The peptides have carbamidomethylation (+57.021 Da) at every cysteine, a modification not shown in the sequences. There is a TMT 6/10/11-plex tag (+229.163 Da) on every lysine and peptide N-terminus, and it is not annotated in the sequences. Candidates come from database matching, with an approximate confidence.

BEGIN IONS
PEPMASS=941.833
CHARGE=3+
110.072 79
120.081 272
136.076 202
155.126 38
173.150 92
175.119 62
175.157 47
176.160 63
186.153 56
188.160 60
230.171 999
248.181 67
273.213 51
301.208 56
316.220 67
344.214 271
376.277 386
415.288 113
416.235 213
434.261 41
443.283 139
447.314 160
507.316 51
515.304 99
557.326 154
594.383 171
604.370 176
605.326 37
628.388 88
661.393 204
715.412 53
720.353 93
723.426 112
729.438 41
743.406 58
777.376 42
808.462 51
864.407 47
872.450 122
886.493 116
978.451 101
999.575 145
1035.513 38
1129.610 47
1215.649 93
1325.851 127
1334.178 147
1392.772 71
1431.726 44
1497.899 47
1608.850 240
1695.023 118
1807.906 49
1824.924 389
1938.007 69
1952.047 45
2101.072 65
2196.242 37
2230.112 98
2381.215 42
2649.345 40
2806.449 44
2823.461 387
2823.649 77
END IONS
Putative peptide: NVNWEYKTDTDLYEFAK, 0.99
Monoisotopic mass: 2822.4735 Da | Intensity explained: 61% | Bond coverage: 14 of 16 | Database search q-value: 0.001 | Protein's organism: Homo sapiens | Neutral mass: 2822.477 Da | Order taken from the database: T8-D9, T10-D11
Assigned peaks: 120.081 (immonium F) | 136.076 (immonium Y) | 230.171 (tag ion) | 316.220 (a1) | 344.214 (b1) | 376.277 (y1) | 415.288 (a2) | 443.283 (b2) | 447.314 (y2) | 557.326 (b3) | 594.383 (y3) | 715.412 (a4) | 723.426 (y4) | 743.406 (b4) | 872.450 (b5) | 886.493 (y5) | 999.575 (y6) | 1035.513 (b6) | 1215.649 (y8) | 1392.772 (b7) | 1431.726 (y10) | 1608.850 (b9) | 1807.906 (b11-17) | 1824.924 (b11) | 1938.007 (b12) | 1952.047 (y12) | 2101.072 (b13) | 2230.112 (b14) | 2381.215 (y15)

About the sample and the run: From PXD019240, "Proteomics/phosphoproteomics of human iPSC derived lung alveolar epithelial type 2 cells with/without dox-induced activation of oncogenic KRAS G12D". Derived from Homo sapiens. Sample conditions: strain: iPSC line with NKX2-1 GFP and SFTPC tdTomato reporters; material: iPSC-derived alveolar epithelial type 2 cells; genotype: doxycycline-inducible KRAS G12D in AAVS1; extract: whole proteome; tmt mix: doxycycline vs vehicle. Proteolysis was carried out with trypsin. Acquisition was done on Q Exactive HF-X. Fragment m/z values are singly charged equivalents where a charge could be assigned, and as recorded otherwise.